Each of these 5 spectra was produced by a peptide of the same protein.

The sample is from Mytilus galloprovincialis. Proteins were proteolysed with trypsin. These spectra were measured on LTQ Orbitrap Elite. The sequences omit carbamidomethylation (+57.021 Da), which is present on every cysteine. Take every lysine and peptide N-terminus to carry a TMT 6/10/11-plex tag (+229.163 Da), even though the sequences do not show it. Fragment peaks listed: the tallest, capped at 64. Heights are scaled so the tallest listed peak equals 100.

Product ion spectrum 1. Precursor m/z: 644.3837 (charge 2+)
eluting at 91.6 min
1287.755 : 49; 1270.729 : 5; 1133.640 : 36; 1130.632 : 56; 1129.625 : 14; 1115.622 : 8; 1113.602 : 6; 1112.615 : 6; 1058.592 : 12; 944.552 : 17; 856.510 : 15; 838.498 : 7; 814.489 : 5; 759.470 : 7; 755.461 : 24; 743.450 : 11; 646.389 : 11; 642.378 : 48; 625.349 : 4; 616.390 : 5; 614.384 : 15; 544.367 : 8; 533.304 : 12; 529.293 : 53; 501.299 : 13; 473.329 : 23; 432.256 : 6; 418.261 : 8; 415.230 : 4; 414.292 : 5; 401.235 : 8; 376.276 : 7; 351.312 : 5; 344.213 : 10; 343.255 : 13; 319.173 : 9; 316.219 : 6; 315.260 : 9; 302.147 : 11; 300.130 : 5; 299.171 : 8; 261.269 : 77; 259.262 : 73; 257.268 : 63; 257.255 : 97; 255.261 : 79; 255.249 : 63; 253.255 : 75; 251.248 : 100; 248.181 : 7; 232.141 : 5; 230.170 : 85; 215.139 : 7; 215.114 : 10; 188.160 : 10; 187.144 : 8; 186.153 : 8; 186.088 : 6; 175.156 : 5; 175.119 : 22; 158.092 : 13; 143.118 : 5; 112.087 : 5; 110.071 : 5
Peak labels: y1 at 175.12, y2 at 232.14, y3 at 319.17, y4 at 432.26, y5 at 533.30, y6 at 646.39, y7 at 759.47, y9 at 944.55, b1 at 344.21, b2 at 401.24, b3 at 529.29, b4 at 642.38, b5 at 755.46, b6 at 856.51, y1-NH3 at 158.09, y2-NH3 at 215.11, y3-NH3 at 302.15, y4-NH3 at 415.23, b4-NH3 at 625.35, b6-H2O at 838.50, a1 at 316.22, a3 at 501.30, a4 at 614.38, prec at 1287.76, int GQL at 299.17, imm(R-NH3) at 112.09, whole tag at 230.17
Top candidate: NGQLITISGR [99%]

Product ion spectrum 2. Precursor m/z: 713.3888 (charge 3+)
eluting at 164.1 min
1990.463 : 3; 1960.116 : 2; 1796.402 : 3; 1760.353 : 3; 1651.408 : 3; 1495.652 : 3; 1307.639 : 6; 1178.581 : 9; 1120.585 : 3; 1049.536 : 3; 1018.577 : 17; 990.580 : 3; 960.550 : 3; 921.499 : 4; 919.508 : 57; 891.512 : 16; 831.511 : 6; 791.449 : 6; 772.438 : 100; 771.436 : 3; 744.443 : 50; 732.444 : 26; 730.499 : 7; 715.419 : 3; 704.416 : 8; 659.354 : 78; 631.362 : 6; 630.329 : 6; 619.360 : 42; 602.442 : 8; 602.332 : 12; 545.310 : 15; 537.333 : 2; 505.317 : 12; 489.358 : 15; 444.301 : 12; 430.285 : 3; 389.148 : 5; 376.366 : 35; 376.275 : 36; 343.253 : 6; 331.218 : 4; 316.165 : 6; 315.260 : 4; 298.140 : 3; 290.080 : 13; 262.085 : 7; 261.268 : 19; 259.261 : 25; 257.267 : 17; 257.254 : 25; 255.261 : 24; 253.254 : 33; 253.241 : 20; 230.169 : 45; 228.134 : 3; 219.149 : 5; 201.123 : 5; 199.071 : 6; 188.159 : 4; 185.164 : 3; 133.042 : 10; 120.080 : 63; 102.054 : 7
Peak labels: y1 at 376.28, y2 at 505.32, y3 at 619.36, y4 at 732.44, y5 at 831.51, y6 at 960.55, y7 at 1120.59, b1 at 343.25, b2 at 430.29, b3 at 545.31, b4 at 602.33, b5 at 659.35, b6 at 772.44, b7 at 919.51, b8 at 1018.58, b10 at 1307.64, y4-NH3 at 715.42, a1 at 315.26, a5 at 631.36, a6 at 744.44, a7 at 891.51, a8 at 990.58, int IN at 228.13, int CE-CO at 262.09, int CE at 290.08, int VCE at 389.15, imm(E) at 102.05, imm(F) at 120.08, imm(C(cam)) at 133.04, whole tag at 230.17
Top candidate: LSDGGIFVCEVINEK [99%]

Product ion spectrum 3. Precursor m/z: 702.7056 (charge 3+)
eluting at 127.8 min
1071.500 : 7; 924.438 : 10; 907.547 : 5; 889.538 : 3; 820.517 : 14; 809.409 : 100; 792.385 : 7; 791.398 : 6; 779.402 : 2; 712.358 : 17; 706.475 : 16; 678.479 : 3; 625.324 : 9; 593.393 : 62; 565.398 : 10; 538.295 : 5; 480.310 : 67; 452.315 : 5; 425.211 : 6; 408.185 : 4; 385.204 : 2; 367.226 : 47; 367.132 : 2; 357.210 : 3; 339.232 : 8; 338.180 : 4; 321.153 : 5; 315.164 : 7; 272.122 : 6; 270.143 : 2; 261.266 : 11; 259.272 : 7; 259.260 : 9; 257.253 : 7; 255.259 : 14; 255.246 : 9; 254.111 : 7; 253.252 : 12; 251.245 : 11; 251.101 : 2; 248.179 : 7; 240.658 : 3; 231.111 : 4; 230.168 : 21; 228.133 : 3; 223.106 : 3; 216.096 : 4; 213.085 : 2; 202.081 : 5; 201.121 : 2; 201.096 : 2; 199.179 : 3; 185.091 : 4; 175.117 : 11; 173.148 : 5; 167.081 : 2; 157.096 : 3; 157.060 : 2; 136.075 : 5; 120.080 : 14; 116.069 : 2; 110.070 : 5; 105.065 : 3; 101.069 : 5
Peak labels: y1 at 175.12, y2 at 338.18, y3 at 425.21, y4 at 538.30, y5 at 625.32, y6 at 712.36, y7 at 809.41, y8 at 924.44, y9 at 1071.50, b1 at 367.23, b2 at 480.31, b2^2 at 240.66, b3 at 593.39, b4 at 706.48, b5 at 820.52, b6 at 907.55, y2-NH3 at 321.15, y3-NH3 at 408.19, y7-H2O at 791.40, y7-NH3 at 792.39, b6-H2O at 889.54, a1 at 339.23, a2 at 452.32, a3 at 565.40, a4 at 678.48, int PS-CO at 157.10, int PS-H2O at 167.08, int PS at 185.09, int SL at 201.12, int NS at 202.08, int DP at 213.09, int SQ at 216.10, int SY-CO at 223.11, int IN at 228.13, int SY at 251.10, int PSS-H2O at 254.11, int PSS at 272.12, int INS at 315.16, int PSSL at 385.20, imm(Q) at 101.07, imm(H) at 110.07, imm(F) at 120.08, imm(Y) at 136.08, whole tag at 230.17
Top candidate: HLLINSQFDPSSLSYR [99%]

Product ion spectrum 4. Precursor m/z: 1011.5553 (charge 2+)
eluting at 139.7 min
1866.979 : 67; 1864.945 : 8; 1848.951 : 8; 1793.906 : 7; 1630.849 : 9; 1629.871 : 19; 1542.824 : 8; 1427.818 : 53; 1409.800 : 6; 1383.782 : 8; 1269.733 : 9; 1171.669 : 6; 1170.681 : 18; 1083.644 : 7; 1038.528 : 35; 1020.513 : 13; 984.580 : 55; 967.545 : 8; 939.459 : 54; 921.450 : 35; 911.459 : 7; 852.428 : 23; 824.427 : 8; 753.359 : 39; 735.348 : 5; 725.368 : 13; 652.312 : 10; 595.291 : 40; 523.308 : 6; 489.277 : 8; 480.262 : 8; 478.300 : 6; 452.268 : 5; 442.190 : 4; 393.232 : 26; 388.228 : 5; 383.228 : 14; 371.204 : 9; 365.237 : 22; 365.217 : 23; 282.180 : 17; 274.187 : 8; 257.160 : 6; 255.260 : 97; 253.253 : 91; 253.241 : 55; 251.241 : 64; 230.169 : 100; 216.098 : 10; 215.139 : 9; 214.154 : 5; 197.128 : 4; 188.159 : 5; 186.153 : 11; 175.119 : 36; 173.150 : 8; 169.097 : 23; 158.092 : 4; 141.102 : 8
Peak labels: y1 at 175.12, y2 at 274.19, y3 at 388.23, y4 at 489.28, y9 at 984.58, y10 at 1083.64, y11 at 1170.68, y14 at 1427.82, y16 at 1629.87, b1 at 393.23, b2 at 480.26, b3 at 595.29, b4 at 652.31, b5 at 753.36, b6 at 852.43, b7 at 939.46, b8 at 1038.53, y1-NH3 at 158.09, y2-NH3 at 257.16, y3-NH3 at 371.20, y9-NH3 at 967.55, y14-H2O at 1409.80, b5-H2O at 735.35, b7-H2O at 921.45, b8-H2O at 1020.51, a1 at 365.24, a2 at 452.27, a5 at 725.37, a6 at 824.43, a7 at 911.46, int PA-CO at 141.10, int PA at 169.10, int VP at 197.13, int LT at 215.14, int TN at 216.10, int PAL at 282.18, int VSVP at 383.23, whole tag at 230.17
Top candidate: YSDGTVSVPALTITNVR [99%]

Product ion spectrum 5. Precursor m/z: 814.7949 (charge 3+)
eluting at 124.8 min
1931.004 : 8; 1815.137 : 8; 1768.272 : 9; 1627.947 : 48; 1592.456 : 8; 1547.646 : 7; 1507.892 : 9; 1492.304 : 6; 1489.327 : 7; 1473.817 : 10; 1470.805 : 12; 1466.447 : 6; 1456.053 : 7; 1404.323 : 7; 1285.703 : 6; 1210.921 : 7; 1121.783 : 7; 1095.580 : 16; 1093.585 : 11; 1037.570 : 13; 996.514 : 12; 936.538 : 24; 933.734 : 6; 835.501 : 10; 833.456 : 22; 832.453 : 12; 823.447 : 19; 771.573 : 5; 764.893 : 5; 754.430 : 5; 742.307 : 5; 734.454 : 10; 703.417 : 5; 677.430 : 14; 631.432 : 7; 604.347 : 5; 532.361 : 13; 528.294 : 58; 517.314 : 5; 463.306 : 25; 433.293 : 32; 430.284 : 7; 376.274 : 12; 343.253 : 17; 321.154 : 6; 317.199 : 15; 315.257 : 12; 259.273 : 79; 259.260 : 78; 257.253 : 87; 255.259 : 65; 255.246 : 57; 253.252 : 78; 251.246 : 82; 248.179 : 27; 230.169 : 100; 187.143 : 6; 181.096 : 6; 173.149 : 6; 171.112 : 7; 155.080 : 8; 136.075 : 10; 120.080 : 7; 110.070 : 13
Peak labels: y1 at 376.27, y2 at 463.31, y4 at 677.43, y5 at 734.45, y6 at 835.50, b1 at 317.20, b3 at 528.29, b6 at 823.45, b7 at 936.54, b8 at 1037.57, whole tag at 230.17
Top candidate: SPNPPTLTGPTTITTGTLSK [99%]
Probably mixed in: LSSSVEYVVGK, 2+, precursor 813.47. Ions: b2 at 430.28, y2 at 433.29, b3 at 517.31, y3 at 532.36, b4 at 604.35, y4 at 631.43, b5 at 703.42, b6 at 832.45

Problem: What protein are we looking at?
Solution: Obscurin-RhoGEF (MGAL_10B050380, A0A8B6D3Z8).